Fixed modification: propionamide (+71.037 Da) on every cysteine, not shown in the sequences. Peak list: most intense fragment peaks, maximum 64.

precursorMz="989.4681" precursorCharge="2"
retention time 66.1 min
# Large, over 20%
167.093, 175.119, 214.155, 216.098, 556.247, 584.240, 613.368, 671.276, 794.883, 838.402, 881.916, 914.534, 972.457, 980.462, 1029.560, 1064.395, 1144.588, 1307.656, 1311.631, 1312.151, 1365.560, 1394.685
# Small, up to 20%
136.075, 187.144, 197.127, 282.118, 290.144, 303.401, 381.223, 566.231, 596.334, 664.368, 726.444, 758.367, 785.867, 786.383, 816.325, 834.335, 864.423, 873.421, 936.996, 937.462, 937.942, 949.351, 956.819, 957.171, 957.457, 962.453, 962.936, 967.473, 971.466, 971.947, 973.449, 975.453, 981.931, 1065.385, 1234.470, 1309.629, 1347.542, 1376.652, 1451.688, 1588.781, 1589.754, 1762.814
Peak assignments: -
Candidates: unassigned
Measured neutral mass: 1976.922 Da

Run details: The sample analysed here came from Homo sapiens. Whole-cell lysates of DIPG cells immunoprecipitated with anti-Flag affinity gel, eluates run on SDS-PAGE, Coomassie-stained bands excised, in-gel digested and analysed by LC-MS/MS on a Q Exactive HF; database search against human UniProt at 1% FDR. The proteins had been digested by trypsin. The peptide ions were fragmented by HCD; the mass spectrometer was Q Exactive HF.